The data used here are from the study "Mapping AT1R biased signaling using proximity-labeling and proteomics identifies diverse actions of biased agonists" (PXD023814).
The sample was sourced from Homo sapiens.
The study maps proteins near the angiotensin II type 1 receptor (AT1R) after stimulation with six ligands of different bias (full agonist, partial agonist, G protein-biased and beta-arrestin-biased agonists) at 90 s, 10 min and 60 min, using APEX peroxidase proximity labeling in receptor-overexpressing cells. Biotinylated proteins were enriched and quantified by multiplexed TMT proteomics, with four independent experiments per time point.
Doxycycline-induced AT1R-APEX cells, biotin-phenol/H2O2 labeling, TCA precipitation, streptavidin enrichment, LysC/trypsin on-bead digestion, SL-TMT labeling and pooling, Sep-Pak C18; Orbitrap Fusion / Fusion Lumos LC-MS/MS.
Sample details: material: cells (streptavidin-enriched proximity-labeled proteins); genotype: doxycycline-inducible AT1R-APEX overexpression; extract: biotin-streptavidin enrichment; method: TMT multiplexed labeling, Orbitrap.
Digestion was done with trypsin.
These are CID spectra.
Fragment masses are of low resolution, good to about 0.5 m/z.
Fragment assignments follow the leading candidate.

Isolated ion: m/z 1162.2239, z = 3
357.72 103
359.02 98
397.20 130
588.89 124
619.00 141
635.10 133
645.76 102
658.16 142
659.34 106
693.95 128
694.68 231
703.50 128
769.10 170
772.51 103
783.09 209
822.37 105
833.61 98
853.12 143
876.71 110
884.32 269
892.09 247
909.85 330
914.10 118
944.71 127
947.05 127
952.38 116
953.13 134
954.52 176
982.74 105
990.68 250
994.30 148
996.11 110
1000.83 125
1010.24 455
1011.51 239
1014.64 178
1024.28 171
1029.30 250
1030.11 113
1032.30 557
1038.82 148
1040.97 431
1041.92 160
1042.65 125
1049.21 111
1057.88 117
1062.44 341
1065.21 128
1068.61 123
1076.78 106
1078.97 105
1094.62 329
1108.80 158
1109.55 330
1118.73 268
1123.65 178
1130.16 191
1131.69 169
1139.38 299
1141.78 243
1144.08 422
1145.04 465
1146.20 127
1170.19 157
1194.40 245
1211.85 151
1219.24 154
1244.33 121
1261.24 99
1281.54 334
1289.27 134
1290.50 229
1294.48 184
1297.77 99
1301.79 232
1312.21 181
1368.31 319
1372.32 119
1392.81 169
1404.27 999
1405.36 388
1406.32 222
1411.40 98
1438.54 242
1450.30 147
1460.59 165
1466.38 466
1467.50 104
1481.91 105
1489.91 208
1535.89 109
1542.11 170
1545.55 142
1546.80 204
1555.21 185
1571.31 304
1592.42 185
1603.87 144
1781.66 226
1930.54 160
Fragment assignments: y(4) at 769.10, y(5) at 884.32, y(7) at 1194.40, y(8) at 1281.54, y(10) at 1466.38, y(13) at 1781.66, y(16)²⁺ at 1040.97, y(19)²⁺ at 1211.85, y(23)²⁺ at 1438.54, b(8) at 1062.44, b(9)²⁺ at 588.89, b(11) at 1404.27, b(15)²⁺ at 909.85, b(17)²⁺ at 1010.24, b(18)²⁺ at 1038.82, b(26)²⁺ at 1555.21, y(1)-NH3 at 359.02, y(6)-H2O or b(18)-H2O²⁺ at 1029.30, b(11) isotope at 1405.36, y(10) isotope at 1467.50
Call: (tmt)-SVPPHEADNLDPSDDSLGQSFYDYTEK(tmt)
Probability: 0.99
Elemental formula: C147[13C]8H228N34[15N]2O55
Calculated monoisotopic mass: 3483.6360 Da
Error: +4.0 ppm
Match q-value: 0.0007
Protein: Sorting nexin-27 (SNX27, Q96L92)
Measured neutral mass: 3483.650 Da
Residues the ladder does not order: S1-P4, H5-D8, L10-D11, P12-D14, S16-L17, F21-Y22, Y24-E26